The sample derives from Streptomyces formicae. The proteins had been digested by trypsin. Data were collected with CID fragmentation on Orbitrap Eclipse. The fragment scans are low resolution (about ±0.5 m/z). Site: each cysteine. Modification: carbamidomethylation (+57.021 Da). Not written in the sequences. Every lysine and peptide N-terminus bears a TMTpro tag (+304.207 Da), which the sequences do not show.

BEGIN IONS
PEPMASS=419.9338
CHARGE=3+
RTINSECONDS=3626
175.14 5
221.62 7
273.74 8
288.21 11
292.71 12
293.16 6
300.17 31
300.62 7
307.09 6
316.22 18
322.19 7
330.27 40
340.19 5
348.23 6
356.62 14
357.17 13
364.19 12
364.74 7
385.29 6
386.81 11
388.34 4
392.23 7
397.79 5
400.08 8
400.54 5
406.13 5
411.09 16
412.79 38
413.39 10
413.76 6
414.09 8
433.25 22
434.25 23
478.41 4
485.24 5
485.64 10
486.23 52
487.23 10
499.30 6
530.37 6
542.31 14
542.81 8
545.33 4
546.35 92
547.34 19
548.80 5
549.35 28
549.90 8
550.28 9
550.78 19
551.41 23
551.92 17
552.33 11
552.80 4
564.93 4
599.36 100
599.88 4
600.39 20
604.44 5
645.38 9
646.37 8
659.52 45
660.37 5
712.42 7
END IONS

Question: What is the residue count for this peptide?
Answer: Its length is 9 residues.

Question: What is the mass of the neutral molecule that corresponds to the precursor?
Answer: The calculation (m/z − 1.00728) × 3 returns 1256.780 Da.

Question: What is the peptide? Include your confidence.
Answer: {"EPGAIVIVR": "99%"}

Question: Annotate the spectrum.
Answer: 175.14 (y1) | 300.17 (y5^2+) | 330.27 (b4^2+) | 364.19 (y7^2+) | 386.81 (b5^2+) | 406.13 (a1) | 412.79 (y8^2+) | 434.25 (b1) | 486.23 (y4) | 487.23 (y4 isotope) | 542.31 (b8^2+) | 599.36 (y5) | 659.52 (b4) | 660.37 (b4 isotope)

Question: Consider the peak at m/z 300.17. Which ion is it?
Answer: The ion at m/z 300.17 is y5^2+, corresponding to the last 5 residues (IVIVR), charge 2+.

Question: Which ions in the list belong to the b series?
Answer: b1, b4, b5 and b8.

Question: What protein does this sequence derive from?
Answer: ABM domain-containing protein (KY5_1827c, A0A291Q5S8), residues 152 to 160.